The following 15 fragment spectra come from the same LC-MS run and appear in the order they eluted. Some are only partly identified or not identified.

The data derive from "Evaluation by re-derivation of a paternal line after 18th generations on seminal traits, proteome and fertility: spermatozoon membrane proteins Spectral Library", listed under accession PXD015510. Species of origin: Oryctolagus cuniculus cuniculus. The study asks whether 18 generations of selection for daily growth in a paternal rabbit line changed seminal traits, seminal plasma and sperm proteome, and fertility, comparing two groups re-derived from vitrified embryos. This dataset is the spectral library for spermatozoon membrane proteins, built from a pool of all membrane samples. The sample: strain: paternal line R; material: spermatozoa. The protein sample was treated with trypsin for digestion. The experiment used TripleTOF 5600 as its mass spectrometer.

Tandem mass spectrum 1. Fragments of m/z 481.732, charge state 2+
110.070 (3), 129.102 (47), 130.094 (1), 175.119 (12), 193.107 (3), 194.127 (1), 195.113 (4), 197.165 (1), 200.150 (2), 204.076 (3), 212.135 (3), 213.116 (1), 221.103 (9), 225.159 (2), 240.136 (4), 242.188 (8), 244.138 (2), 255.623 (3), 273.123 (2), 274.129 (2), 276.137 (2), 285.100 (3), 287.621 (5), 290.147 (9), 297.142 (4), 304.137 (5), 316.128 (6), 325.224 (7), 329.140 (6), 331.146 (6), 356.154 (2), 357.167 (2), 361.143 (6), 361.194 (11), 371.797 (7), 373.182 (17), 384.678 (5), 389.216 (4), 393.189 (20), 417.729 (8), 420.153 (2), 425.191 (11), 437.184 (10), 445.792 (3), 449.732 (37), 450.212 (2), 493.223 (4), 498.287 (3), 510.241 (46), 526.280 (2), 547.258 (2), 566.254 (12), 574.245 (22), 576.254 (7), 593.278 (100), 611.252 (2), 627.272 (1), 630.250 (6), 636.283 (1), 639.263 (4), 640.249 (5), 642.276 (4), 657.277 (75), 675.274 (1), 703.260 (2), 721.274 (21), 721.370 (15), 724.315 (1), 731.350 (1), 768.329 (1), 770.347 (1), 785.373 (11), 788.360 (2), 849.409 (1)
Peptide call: IKM[Oxidation]HM[Oxidation]DR (confidence 95%)
Theoretical neutral mass: 961.4474 Da | Explained intensity: 50% | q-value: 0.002 | Neutral mass: 961.449 Da
What each peak is: 175.119 (y1+); 290.147 (y2+); 437.184 (y3+); 574.245 (y4+); 287.621 (y4++); 721.274 (y5+); 361.143 (y5++); 425.191 (y6++); 242.188 (b2+); 389.216 (b3+); 526.280 (b4+); 273.123 (y2-NH3+); 373.182 (y3-CH4SO+); 420.153 (y3-NH3+); 510.241 (y4-CH4SO+); 657.277 (y5-CH4SO+); 703.260 (y5-H2O+); 785.373 (y6-CH4SO+); 393.189 (y6-CH4SO++); 225.159 (b2-NH3+); 325.224 (b3-CH4SO+); 770.347 (b6-H2O+); 498.287 (a4+); 449.732 (p-CH4SO++); 110.070 (immonium H)

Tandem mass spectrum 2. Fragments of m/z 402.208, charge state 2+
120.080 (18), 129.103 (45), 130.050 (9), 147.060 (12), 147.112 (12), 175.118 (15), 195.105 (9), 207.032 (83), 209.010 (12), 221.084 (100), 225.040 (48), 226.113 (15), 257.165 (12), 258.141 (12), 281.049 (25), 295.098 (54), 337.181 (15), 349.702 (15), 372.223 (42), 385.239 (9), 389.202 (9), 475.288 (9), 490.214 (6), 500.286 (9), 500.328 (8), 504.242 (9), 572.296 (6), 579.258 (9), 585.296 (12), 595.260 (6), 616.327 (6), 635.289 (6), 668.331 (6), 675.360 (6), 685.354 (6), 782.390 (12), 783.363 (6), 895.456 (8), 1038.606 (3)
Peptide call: unassigned
Neutral mass: 802.401 Da

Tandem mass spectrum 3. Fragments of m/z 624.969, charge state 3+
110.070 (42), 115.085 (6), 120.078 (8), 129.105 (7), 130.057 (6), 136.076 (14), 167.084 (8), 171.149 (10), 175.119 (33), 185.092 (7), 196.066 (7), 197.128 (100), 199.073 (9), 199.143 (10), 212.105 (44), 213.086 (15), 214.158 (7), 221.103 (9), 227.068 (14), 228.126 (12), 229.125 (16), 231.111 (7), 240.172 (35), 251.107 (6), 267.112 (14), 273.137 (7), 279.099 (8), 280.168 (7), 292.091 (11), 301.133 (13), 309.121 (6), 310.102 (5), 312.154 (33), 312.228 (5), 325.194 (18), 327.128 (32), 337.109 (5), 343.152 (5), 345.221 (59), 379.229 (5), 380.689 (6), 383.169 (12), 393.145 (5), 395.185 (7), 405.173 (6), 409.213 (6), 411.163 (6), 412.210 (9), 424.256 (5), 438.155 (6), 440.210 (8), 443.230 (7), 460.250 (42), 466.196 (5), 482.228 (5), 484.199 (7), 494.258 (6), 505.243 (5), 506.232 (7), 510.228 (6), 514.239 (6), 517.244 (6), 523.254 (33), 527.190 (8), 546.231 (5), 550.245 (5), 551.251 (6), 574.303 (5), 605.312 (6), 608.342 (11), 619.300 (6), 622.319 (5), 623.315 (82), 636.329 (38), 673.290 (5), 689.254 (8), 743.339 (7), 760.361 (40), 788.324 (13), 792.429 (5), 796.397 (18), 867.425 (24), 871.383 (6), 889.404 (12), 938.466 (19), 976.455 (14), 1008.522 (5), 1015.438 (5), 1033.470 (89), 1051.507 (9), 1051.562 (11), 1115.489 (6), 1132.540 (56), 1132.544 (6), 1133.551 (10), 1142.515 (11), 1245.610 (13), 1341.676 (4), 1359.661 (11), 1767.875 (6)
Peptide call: unassigned
Neutral mass: 1871.885 Da

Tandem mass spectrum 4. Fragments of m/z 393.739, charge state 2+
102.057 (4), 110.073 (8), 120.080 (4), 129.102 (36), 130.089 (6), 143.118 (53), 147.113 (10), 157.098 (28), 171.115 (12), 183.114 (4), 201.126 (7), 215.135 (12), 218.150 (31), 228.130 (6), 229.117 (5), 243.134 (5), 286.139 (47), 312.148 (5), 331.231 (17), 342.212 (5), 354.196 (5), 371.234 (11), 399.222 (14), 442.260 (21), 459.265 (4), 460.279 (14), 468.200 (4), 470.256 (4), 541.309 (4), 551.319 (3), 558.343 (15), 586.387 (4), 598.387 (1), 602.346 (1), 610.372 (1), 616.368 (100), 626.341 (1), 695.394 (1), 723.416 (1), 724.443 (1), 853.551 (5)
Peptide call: GLGVEIAK (confidence 90%)
Theoretical neutral mass: 785.4647 Da | Explained intensity: 79% | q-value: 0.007 | Neutral mass: 785.463 Da
What each peak is: 147.113 (y1+); 218.150 (y2+); 331.231 (y3+); 460.279 (y4+); 616.368 (y6+); 171.115 (b2+); 228.130 (b3+); 129.102 (y1-H2O+); 201.126 (y2-NH3+); 442.260 (y4-H2O+); 551.319 (b6-H2O+); 143.118 (a2+); 157.098 (int(GV)); 229.117 (int(VE)); 243.134 (int(EI)); 286.139 (int(GVE)); 399.222 (int(LGVE)); 102.057 (immonium E)

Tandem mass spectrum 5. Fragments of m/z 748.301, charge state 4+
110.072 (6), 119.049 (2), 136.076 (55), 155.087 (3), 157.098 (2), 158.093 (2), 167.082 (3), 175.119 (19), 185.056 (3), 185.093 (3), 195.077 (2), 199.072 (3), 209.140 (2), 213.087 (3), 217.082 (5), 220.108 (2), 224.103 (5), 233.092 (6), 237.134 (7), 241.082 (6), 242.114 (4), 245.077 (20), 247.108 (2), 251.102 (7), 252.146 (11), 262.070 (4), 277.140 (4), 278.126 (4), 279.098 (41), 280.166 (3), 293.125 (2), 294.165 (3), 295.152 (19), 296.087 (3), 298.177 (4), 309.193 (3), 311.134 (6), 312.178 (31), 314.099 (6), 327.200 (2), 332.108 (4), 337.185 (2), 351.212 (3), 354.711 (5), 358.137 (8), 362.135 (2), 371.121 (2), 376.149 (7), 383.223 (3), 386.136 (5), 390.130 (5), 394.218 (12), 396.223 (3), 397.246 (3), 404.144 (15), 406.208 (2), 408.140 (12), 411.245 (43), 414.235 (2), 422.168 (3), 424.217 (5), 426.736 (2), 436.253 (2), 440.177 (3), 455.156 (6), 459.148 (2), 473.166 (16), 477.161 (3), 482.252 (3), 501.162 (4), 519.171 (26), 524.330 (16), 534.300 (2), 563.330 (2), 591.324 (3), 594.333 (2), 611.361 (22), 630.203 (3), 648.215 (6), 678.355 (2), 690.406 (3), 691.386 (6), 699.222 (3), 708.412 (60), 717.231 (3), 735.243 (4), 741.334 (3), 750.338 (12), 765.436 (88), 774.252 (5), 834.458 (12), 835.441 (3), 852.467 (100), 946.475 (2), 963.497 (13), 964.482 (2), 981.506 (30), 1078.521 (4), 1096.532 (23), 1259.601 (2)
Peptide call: no peptide assigned
Neutral mass: 2989.175 Da

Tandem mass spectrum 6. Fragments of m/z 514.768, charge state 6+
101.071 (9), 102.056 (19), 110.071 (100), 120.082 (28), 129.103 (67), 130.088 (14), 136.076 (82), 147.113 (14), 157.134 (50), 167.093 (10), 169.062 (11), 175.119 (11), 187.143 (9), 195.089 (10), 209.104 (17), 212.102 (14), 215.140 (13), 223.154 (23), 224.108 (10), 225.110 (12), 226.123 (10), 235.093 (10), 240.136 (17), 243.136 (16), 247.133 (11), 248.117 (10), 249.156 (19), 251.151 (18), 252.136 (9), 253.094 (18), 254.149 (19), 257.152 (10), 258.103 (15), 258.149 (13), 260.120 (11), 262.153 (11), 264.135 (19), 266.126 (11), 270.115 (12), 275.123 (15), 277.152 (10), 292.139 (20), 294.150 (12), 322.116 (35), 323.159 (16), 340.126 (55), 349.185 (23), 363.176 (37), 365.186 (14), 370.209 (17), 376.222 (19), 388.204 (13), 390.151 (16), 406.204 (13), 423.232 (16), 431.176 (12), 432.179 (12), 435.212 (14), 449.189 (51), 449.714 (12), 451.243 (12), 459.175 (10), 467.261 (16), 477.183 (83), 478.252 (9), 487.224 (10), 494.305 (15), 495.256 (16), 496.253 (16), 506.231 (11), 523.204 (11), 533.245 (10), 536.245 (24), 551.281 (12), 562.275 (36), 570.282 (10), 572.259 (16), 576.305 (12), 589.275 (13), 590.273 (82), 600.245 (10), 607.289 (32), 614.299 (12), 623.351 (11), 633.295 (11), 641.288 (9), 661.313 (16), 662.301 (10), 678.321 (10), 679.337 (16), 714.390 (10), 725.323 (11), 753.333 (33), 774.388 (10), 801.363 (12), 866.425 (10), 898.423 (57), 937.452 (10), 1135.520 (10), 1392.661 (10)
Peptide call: none found
Neutral mass: 3082.564 Da

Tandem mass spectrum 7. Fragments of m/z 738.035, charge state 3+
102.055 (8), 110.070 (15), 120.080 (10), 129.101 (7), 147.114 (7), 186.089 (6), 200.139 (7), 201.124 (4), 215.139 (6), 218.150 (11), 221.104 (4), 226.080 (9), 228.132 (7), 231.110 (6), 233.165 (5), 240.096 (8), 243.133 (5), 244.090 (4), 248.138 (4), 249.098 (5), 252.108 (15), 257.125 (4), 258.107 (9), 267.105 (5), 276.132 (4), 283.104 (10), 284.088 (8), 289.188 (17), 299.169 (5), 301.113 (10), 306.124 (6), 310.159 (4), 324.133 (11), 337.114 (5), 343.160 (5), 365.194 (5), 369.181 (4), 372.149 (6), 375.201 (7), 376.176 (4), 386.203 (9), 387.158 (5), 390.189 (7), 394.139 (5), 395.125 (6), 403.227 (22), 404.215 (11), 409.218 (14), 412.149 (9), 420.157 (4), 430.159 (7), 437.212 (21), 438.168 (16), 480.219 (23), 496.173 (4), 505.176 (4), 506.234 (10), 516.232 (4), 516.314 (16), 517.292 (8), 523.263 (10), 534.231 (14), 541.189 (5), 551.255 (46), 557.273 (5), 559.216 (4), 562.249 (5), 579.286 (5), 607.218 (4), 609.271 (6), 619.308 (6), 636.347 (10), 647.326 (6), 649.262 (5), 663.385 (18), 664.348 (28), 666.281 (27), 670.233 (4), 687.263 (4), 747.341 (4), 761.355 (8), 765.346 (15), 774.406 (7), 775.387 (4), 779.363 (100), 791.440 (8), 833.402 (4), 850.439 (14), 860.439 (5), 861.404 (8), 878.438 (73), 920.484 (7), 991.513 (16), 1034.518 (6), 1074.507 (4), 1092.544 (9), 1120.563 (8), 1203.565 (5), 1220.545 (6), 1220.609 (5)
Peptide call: unassigned
Neutral mass: 2211.083 Da

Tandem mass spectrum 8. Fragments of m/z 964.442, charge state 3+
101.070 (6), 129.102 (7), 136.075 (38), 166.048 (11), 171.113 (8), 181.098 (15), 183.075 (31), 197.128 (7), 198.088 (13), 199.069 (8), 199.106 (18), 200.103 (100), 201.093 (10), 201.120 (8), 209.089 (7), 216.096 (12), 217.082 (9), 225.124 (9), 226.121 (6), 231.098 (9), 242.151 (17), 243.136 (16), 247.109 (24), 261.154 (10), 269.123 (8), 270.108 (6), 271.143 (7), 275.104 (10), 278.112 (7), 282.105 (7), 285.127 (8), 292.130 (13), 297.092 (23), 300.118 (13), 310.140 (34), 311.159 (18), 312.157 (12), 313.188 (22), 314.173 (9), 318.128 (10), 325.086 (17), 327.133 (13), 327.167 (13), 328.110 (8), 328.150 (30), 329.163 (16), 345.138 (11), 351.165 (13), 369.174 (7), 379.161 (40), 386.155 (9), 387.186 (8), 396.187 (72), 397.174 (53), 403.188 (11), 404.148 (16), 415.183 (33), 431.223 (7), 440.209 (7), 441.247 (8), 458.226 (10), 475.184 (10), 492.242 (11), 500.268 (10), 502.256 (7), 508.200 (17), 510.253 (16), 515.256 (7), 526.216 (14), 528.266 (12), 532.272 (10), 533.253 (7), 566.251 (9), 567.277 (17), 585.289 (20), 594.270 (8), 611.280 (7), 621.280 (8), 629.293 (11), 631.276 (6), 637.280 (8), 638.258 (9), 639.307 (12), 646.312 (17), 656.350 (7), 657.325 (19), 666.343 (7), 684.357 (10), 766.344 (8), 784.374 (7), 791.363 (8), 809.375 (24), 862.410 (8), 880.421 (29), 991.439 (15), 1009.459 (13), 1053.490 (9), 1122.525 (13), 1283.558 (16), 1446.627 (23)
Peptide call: unknown
Neutral mass: 2890.304 Da

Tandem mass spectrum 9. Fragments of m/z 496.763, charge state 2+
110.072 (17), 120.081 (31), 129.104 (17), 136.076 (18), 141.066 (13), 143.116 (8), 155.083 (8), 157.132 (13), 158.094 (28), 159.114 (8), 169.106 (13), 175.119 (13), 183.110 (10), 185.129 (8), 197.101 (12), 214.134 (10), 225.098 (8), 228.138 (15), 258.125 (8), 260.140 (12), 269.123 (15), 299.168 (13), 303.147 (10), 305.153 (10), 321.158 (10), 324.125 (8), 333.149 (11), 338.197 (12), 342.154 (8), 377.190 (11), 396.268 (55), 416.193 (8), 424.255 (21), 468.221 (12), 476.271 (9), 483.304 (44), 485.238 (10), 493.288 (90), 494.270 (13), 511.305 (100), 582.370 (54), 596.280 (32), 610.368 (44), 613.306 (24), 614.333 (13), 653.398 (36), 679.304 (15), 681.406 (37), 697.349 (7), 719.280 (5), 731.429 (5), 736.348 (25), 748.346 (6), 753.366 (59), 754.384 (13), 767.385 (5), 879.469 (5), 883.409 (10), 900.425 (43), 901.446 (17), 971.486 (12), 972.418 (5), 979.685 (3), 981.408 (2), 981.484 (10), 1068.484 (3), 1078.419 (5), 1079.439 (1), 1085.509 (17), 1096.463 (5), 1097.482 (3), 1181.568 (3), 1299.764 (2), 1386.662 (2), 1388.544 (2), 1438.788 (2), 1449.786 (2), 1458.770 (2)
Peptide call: no peptide assigned
Neutral mass: 991.511 Da

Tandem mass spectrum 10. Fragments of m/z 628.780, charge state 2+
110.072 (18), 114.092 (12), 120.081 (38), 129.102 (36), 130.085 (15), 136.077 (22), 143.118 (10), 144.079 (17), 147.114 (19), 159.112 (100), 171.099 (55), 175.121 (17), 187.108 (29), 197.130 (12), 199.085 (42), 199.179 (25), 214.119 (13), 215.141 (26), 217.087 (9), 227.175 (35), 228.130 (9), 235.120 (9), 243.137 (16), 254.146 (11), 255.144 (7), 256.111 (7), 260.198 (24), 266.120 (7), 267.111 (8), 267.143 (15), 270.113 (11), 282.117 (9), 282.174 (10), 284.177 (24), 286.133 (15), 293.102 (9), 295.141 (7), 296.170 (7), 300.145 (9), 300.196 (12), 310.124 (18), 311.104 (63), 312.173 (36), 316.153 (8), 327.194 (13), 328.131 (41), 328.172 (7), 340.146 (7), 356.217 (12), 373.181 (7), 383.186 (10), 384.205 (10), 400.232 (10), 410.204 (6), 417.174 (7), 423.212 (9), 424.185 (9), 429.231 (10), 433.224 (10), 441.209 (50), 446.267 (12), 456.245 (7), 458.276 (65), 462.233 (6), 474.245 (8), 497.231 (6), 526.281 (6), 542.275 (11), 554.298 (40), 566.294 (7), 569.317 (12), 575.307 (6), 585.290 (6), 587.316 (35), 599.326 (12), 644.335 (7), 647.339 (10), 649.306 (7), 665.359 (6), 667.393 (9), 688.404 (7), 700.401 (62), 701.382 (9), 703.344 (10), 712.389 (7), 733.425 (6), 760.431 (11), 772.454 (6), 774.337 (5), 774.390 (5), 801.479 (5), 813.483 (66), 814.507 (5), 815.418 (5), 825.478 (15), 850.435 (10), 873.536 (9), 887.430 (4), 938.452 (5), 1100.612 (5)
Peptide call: no confident match
Neutral mass: 1255.545 Da

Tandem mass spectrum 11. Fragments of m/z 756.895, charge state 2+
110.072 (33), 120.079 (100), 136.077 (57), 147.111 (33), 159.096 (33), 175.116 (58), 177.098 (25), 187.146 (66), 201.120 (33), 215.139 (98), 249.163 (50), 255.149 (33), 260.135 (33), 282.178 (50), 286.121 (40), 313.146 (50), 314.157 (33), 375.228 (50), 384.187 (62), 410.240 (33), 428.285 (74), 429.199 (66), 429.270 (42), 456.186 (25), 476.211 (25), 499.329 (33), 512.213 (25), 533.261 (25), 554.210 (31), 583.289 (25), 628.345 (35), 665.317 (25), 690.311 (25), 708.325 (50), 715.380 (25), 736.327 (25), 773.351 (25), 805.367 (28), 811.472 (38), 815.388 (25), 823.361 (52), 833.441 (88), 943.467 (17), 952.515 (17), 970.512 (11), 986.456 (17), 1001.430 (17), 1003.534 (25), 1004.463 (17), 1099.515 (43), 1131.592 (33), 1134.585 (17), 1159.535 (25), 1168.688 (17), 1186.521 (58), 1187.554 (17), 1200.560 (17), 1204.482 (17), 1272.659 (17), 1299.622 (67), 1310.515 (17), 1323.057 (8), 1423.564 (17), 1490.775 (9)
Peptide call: no peptide assigned
Neutral mass: 1511.775 Da

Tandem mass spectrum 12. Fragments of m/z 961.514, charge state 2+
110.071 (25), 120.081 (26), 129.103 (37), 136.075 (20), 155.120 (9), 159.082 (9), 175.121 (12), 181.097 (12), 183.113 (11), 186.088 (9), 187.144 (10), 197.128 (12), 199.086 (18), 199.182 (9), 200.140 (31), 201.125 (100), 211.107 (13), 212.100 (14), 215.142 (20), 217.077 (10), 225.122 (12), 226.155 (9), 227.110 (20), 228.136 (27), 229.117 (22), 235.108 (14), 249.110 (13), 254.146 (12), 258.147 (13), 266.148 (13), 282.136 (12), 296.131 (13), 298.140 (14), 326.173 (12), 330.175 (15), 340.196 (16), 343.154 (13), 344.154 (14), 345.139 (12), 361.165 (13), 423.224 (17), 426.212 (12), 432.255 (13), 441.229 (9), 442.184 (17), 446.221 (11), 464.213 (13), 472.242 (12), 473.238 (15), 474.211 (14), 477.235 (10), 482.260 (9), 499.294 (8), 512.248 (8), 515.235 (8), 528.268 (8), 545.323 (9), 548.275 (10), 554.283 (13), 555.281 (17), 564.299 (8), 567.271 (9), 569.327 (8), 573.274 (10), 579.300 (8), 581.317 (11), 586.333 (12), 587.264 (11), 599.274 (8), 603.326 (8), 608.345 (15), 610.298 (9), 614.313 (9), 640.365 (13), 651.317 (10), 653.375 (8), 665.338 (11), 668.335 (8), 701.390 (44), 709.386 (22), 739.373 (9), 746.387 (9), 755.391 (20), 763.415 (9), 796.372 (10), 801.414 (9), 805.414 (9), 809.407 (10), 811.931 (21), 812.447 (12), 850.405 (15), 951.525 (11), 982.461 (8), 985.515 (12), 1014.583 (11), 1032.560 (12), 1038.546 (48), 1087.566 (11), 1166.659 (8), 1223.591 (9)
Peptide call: none found
Neutral mass: 1921.013 Da

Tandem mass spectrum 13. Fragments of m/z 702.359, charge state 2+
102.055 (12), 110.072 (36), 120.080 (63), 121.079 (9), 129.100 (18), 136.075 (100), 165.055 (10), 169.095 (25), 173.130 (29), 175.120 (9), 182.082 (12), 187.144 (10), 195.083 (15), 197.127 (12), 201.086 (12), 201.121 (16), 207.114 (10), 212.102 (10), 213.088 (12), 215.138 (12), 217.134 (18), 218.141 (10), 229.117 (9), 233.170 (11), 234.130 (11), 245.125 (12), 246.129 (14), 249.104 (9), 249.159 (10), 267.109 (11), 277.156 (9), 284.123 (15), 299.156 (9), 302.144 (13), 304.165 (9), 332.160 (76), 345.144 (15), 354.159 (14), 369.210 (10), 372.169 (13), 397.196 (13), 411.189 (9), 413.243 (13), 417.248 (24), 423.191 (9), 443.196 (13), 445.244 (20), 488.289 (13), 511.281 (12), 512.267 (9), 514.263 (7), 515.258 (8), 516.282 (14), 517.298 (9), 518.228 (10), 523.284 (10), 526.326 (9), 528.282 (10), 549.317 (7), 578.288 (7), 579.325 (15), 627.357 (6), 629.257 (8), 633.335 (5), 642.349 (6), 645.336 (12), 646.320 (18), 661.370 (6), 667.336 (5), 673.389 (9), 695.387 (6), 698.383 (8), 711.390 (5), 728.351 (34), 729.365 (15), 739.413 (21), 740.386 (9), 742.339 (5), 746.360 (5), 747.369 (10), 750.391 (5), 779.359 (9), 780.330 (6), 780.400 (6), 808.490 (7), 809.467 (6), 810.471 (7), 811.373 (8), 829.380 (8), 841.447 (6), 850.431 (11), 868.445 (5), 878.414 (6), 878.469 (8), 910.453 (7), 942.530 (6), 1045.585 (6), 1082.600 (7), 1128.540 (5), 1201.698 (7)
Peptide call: not identified
Neutral mass: 1402.703 Da

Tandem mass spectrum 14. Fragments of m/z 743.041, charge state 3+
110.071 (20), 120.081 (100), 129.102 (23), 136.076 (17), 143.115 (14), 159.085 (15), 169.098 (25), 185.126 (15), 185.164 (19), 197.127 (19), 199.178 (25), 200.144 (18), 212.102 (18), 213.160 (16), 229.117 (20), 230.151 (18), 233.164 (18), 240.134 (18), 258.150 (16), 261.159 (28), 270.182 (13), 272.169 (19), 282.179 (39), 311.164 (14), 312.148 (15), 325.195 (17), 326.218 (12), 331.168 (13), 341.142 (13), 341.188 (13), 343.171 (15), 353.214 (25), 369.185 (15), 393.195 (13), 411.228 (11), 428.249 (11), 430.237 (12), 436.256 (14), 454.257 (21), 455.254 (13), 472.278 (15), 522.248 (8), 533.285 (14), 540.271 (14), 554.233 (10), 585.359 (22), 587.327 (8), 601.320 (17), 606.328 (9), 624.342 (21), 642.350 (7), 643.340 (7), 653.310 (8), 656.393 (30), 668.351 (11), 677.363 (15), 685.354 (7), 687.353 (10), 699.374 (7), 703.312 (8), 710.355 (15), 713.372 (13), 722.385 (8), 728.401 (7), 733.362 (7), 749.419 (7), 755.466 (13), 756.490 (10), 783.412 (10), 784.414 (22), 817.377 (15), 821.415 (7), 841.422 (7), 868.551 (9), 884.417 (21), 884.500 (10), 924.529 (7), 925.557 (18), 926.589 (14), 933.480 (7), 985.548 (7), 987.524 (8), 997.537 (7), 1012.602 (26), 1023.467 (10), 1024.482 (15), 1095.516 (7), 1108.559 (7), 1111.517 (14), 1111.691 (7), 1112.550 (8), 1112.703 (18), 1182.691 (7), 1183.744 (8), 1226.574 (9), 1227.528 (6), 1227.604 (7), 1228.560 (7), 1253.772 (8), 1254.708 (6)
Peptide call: unidentified
Neutral mass: 2226.101 Da

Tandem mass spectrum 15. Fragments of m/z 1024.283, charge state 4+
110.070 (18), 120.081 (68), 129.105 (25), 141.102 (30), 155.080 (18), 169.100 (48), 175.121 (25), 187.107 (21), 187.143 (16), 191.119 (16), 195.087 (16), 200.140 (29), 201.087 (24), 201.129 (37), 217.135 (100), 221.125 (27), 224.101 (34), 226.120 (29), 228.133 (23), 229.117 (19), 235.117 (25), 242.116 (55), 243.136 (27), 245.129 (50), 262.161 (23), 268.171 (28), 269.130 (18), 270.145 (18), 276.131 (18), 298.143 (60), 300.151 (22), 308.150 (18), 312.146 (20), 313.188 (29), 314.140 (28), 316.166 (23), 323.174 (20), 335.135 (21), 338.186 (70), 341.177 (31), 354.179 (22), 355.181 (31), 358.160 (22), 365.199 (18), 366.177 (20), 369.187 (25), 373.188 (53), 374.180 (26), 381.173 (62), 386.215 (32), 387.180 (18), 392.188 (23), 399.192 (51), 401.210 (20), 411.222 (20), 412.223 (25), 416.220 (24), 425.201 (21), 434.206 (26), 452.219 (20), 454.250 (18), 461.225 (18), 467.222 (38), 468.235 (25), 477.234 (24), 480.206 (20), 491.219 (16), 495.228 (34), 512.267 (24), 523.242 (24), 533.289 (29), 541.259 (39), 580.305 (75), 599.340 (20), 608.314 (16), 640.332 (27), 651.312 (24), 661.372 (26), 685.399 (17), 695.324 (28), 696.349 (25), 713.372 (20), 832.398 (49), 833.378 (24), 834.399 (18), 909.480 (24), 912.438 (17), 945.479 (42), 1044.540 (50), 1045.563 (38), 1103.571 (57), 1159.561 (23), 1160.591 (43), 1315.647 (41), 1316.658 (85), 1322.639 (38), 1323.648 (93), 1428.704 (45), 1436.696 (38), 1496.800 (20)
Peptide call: no confident match
Neutral mass: 4093.103 Da